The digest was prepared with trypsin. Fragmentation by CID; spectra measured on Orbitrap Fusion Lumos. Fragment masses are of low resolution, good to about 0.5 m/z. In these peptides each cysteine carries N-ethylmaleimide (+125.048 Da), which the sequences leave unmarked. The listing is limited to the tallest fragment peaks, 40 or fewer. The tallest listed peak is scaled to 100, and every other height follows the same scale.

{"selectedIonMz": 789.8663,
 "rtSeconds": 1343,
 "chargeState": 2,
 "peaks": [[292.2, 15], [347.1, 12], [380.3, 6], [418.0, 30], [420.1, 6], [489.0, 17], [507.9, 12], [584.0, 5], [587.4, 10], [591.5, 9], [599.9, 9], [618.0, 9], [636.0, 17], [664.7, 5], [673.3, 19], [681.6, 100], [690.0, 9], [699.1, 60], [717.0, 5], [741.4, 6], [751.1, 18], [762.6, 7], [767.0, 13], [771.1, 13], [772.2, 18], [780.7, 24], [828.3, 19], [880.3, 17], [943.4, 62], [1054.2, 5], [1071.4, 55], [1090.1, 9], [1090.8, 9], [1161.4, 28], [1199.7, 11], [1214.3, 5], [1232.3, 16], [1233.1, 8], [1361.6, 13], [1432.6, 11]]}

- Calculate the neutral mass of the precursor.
  1577.718 Da, which is the difference m/z − 1.00728 multiplied by 2.

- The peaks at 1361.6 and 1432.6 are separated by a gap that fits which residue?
  The peaks are 71.0 apart, matching alanine (A) with residue mass 71.0.

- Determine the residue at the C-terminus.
  Lysine [K].

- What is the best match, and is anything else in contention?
  SEYQQDEPLAAEAK
Certainty: 0.99

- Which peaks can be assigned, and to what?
  347.1 (y3) | 418.0 (y4) | 489.0 (y5) | 699.1 (y7) | 828.3 (y8) | 943.4 (y9) | 1071.4 (y10) | 1199.7 (y11) | 681.6 (y12++) | 507.9 (b4) | 636.0 (b5) | 751.1 (b6) | 880.3 (b7) | 1090.1 (b9) | 1161.4 (b10) | 1232.3 (b11) | 1361.6 (b12) | 1432.6 (b13) | 584.0 (y6-H2O) | 1054.2 (y10-NH3) | 618.0 (b5-H2O) | 1214.3 (b11-H2O) | 780.7 (precursor-H2O++) | 1233.1 (b11 isotope)

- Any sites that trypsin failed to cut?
  No missed cleavages.

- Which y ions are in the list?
  y3, y4, y5, y7, y8, y9, y10, y11 and y12.

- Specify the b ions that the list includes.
  b4, b5, b6, b7, b9, b10, b11, b12 and b13.